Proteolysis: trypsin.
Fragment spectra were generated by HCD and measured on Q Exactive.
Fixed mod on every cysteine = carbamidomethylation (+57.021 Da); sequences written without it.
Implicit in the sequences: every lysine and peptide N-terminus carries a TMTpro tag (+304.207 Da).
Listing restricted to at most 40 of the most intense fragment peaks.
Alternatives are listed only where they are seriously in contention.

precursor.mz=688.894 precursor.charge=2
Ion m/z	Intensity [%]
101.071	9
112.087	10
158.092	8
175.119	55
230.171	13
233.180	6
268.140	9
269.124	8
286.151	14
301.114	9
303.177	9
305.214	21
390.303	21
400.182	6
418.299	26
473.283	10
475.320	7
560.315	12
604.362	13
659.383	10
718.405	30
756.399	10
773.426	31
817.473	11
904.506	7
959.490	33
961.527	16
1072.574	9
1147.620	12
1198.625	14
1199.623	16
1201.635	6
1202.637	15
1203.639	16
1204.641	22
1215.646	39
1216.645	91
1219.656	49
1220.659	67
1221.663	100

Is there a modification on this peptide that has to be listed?
The answer is no.

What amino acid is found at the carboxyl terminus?
Arginine [R].

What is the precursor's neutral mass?
In daltons, 1375.773, from (m/z − 1.00728) × 2.

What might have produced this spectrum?
IGENVSGLQR, very strong

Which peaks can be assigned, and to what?
175.119 y1
959.490 y9
773.426 y7
718.405 b4
418.299 b1
305.214 intact tag
390.303 a1
961.527 b7
286.151 y2-NH3
604.362 b3
560.315 y5
817.473 b5
473.283 y4
659.383 y6
112.087 imm(R-NH3)
756.399 y7-NH3
101.071 imm(Q)
301.114 GEN internal
303.177 y2
158.092 y1-NH3
904.506 b6
475.320 b2
400.182 GENV internal